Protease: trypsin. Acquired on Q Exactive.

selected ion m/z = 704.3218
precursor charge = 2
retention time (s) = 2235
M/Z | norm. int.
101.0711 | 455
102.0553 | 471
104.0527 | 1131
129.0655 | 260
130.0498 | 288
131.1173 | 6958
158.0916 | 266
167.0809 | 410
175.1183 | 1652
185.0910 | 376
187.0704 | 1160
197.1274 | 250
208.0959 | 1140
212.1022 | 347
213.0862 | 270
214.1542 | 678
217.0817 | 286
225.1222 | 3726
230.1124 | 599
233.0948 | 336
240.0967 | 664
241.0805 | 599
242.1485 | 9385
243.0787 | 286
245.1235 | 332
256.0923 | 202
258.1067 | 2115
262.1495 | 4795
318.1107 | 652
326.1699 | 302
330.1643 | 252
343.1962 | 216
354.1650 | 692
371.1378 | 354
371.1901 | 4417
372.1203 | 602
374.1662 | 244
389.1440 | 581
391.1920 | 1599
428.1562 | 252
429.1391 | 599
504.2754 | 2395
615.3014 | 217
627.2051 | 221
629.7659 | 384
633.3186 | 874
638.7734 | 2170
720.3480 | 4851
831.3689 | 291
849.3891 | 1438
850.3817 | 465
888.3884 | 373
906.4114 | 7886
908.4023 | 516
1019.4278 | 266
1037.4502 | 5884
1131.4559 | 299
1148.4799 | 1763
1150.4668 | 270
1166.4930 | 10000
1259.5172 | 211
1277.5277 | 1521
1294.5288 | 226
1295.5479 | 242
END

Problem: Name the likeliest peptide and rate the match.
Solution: IQEMGESEIESR
Conf.: 0.99

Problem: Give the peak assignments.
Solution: 101.0711 immonium Q, 102.0553 immonium E, 104.0527 immonium M, 158.0916 y_1-17, 175.1183 y_1, 187.0704 internal-GE, 214.1542 a_2, 217.0817 internal-ES, 225.1222 b_2-17, 230.1124 internal-QE-28, 240.0967 internal-QE-18, 242.1485 b_2, 245.1235 y_2-17, 258.1067 internal-QE, 262.1495 y_2, 318.1107 internal-EMG, 330.1643 internal-SEI, 343.1962 a_3, 354.1650 b_3-17, 371.1378 internal-QEM-18, 371.1901 b_3, 374.1662 y_3-17, 389.1440 internal-QEM, 391.1920 y_3, 504.2754 y_4, 615.3014 y_5-18, 633.3186 y_5, 638.7734 y_11-18^2+, 720.3480 y_6, 849.3891 y_7, 906.4114 y_8, 1037.4502 y_9, 1148.4799 y_10-18, 1166.4930 y_10, 1277.5277 y_11-17